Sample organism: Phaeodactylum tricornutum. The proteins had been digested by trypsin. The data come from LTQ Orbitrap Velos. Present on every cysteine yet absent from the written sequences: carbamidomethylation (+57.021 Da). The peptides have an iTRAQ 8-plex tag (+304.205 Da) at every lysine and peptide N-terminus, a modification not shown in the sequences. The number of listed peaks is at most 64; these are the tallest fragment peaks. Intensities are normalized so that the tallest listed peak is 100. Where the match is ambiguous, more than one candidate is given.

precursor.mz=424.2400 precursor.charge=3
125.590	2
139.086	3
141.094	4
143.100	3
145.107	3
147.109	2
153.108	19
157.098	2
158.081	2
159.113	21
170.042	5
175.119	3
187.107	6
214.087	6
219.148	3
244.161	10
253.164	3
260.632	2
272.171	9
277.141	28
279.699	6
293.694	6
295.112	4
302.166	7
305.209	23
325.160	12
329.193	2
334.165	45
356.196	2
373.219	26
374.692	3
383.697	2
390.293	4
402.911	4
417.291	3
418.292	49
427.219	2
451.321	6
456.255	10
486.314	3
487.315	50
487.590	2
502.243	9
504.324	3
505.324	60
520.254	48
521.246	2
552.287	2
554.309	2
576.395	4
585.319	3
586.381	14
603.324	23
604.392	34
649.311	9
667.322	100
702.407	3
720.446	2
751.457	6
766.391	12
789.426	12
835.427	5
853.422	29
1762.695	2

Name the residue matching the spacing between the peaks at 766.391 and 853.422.
The gap is 87.031, which matches serine (S), residue mass 87.032.

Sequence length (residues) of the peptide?
Residues: 8.

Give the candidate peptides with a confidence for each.
ISVFM[Oxidation]TPR (prob. 0.99)

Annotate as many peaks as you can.
- 159.113: internal SV-CO
- 175.119: y1
- 187.107: internal SV
- 260.632: y4++
- 272.171: y2
- 295.112: internal FM[Oxidation]
- 302.166: y5-CH4SO++
- 325.160: y5-H2O++
- 334.165: y5++
- 356.196: y3-NH3
- 373.219: y3
- 374.692: y6-H2O++
- 383.697: y6++
- 402.911: parent-CH4SO+++
- 418.292: b1
- 427.219: y7++
- 456.255: y4-CH4SO
- 487.315: b2-H2O
- 502.243: y4-H2O
- 505.324: b2
- 520.254: y4
- 576.395: a3
- 586.381: b3-H2O
- 603.324: y5-CH4SO
- 604.392: b3
- 649.311: y5-H2O
- 667.322: y5
- 751.457: b4
- 766.391: y6
- 789.426: y7-CH4SO
- 853.422: y7

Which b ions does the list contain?
b1, b2, b3 and b4.

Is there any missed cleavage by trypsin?
It has none.

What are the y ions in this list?
y1, y2, y3, y4, y5, y6 and y7.

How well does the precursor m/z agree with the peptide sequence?
From the calculated m/z, 424.2425, an error of -6.0 ppm follows.